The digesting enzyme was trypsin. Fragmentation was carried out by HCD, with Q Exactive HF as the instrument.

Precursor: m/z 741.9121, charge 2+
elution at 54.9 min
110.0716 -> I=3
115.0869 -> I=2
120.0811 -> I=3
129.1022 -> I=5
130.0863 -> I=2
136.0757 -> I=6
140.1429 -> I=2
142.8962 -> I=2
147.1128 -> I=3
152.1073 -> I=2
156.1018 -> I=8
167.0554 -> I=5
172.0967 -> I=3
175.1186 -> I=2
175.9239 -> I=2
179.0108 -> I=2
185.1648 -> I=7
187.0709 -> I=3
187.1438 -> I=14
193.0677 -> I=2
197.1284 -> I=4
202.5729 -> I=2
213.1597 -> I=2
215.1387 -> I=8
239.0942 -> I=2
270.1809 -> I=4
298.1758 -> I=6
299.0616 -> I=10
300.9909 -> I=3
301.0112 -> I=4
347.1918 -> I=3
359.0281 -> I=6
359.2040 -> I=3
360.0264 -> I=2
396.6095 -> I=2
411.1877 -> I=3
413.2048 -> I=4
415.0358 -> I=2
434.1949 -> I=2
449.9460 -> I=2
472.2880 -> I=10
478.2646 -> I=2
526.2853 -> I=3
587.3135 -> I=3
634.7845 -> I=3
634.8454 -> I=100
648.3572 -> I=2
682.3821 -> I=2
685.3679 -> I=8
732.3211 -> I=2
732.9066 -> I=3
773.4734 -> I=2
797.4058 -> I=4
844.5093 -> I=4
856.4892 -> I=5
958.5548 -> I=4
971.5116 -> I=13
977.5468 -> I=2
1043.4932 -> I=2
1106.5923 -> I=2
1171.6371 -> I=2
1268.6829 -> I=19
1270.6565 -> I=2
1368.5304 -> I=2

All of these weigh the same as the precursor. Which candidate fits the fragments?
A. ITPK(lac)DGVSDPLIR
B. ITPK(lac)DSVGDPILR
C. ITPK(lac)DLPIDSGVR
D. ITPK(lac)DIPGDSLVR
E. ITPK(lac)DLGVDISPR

The answer is ITPK(lac)DLGVDISPR, option E. Matched b and y ions: 8 for A, 8 for B, 8 for C, 8 for D and 11 for E.

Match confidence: probable, 90%
Peak annotations: 175.1186 (y1), 359.2040 (y3), 472.2880 (y4), 587.3135 (y5), 856.4892 (y8), 971.5116 (y9), 1171.6371 (y10), 1268.6829 (y11), 634.8454 (y11++), 685.3679 (y12++), 215.1387 (b2), 197.1284 (b2-H2O), 187.1438 (a2), 732.9066 (precursor-H2O++), 270.1809 (internal LGV), 298.1758 (internal PK(lac)), 413.2048 (internal PK(lac)D), 526.2853 (internal PK(lac)DL)